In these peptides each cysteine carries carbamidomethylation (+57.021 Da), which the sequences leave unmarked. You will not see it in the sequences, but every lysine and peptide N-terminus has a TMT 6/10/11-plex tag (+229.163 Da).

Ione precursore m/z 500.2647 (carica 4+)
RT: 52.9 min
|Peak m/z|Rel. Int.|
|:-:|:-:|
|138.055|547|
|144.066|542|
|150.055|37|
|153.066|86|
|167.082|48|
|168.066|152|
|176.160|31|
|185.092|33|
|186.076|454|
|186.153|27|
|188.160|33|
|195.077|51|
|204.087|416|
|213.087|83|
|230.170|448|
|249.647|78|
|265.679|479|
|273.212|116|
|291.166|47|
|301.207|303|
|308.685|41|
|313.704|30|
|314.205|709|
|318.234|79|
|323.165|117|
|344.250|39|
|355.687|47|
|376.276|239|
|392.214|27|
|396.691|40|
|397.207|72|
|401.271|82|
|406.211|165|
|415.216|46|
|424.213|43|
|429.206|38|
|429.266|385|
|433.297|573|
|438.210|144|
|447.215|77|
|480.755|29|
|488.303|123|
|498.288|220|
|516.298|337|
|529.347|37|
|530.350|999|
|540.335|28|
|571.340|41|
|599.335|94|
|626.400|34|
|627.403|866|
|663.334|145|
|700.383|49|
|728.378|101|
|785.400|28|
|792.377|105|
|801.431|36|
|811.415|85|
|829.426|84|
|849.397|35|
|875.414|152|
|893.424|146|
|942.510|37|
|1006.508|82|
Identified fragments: no ion series assigned
Call: no confident match

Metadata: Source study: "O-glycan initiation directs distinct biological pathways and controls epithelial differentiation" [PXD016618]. Sample origin: Homo sapiens. The protein sample was treated with trypsin for digestion.